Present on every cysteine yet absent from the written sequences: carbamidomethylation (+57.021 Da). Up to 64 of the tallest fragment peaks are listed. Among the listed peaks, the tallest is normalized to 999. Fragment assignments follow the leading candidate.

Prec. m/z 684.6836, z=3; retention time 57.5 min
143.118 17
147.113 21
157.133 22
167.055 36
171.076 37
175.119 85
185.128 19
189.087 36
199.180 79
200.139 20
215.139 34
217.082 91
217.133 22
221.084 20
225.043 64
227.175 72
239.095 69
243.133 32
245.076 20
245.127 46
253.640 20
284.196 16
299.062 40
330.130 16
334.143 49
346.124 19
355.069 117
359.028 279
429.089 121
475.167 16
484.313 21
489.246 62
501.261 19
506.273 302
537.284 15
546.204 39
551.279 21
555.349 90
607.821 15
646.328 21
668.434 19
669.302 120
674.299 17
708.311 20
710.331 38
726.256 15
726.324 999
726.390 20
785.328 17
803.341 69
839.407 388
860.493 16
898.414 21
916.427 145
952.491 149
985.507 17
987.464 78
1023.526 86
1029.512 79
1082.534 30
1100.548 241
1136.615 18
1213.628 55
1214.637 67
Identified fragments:
175.119: y1 +R
506.273: y4 +PFS
253.640: y4^2
669.302: y5 +M(+31.99)
726.324: y6 +G
839.407: y7 +L
952.491: y8 +L
1023.526: y9 +A
1136.615: y10 +L
217.082: b2 +TD
346.124: b3 +E
475.167: b4 +E
546.204: b5 +A
674.299: b6 +K
803.341: b7 +E
916.427: b8 +L
1029.512: b9 +L
1100.548: b10 +A
1213.628: b11 +L
245.127: y2-NH3
489.246: y4-NH3
708.311: y6-H2O
785.328: b7-H2O
898.414: b8-H2O
1082.534: b10-H2O
189.087: a2
157.133: int. LA-CO
185.128: int. LA
199.180: int. LL-CO
200.139: int. AK
215.139: int. EL-CO
227.175: int. LL
243.133: int. EL
245.076: int. DE
284.196: int. LLG
330.130: int. EEA
334.143: int. LGM(+31.99)
484.313: int. KELL
1214.637: b11 iso1
Interpretation: TDEEAKELLALLGM(+31.99)PFSR
ID confidence: 90%
Alternative assignments: nothing close
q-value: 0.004
From protein: Large ribosomal subunit protein uL5 (rplE, L7VVJ5)
Position in protein: 162-179
Taxon: Thermoclostridium stercorarium
Precursor neutral mass: 2051.029 Da

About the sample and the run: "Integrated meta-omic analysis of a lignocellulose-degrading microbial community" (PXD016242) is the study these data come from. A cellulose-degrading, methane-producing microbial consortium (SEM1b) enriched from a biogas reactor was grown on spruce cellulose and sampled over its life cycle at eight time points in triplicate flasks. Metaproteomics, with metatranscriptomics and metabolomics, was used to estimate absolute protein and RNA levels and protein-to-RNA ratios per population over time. Digestion protease: trypsin. The measurements used Q Exactive as the mass spectrometer and HCD for fragmentation.